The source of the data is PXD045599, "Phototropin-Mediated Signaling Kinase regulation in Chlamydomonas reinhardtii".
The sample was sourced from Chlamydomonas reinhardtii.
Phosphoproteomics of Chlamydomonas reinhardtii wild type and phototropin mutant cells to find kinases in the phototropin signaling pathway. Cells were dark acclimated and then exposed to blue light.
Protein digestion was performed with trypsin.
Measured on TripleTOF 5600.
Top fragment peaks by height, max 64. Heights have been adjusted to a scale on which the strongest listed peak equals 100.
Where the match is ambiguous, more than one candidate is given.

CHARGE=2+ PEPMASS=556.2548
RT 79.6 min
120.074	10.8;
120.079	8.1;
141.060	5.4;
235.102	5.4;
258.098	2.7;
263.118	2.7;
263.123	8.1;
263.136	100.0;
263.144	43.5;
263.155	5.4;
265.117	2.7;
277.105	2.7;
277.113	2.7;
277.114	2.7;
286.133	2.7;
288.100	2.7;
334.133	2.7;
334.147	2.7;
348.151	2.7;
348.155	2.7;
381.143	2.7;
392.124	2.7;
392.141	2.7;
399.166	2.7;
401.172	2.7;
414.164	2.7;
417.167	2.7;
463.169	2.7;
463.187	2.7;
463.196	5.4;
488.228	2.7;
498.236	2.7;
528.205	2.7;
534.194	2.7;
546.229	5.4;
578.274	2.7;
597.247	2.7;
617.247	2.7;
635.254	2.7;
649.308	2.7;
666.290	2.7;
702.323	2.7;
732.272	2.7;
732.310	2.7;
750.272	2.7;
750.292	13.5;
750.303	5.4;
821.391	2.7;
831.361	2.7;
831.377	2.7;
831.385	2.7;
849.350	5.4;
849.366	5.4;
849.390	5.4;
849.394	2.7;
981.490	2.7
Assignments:
120.079: imm F
263.136: y2
277.114: int. FE
334.133: b3
348.151: int. FEA
392.141: int. DFE
463.187: b4
578.274: y5
617.247: b6-H2O
635.254: b6
649.308: y6
732.272: b7-H2O
750.292: b7
831.361: b8-H2O
849.366: b8
Hits:
1. ADFEATDVPF (prob. 65%)
Precursor neutral mass: 1110.495 Da